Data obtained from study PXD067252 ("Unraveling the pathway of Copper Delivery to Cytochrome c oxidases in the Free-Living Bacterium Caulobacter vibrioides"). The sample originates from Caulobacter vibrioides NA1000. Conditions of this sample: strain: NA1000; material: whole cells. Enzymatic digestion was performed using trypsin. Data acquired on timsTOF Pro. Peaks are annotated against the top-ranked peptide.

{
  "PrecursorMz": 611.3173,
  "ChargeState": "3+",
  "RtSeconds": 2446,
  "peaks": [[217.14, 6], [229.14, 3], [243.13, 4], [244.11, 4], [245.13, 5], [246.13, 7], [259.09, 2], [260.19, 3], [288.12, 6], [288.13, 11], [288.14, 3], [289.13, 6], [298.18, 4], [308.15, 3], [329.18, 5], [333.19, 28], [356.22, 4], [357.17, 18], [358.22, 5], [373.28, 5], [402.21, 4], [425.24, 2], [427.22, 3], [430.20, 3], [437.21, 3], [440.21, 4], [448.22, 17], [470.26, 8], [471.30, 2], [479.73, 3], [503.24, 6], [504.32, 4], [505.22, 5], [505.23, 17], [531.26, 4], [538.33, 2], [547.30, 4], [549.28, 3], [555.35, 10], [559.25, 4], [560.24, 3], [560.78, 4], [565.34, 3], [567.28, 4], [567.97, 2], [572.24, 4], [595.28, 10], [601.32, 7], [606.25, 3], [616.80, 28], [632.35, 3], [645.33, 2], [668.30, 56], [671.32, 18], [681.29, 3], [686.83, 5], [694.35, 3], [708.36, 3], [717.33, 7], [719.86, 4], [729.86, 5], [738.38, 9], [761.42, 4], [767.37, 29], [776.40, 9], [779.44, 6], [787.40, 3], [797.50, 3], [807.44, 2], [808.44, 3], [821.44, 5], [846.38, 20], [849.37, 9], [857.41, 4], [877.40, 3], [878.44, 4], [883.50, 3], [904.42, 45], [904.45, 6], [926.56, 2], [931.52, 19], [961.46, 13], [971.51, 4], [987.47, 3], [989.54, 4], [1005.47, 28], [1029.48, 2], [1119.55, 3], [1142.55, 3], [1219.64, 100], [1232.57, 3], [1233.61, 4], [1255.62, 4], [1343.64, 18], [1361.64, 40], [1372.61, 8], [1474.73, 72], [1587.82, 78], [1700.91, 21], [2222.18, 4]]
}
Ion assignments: y14+ at 1587.82, y13+ at 1474.73, y6+ at 668.30, y8+ at 904.42, y12+ at 1361.64, y7+ at 767.37, y11++ at 616.80, y9+ at 1005.47, y3+ at 333.19, y15+ at 1700.91, int(IEN) at 357.17, y12-H2O+ at 1343.64, y4+ at 448.22, y5+ at 505.23, int(IIEN) at 470.26, y9++ at 503.24, a2+ at 217.14, b2+ at 245.13, b3+ at 358.22, int(IIE) at 356.22, y4-H2O+ at 430.20, y9-H2O+ at 987.47, b4+ at 471.30
Possible identities:
#1 MLIIENLTHVYGN(deam)GTR (firm)
Elemental formula: C80H130N22O25S
Calculated mass: 1830.9298 Da
Mass error: +0.1 ppm
Cleavages seen: 12 of 15
Order not fixed by the main ion series: N6-L7, G14-R16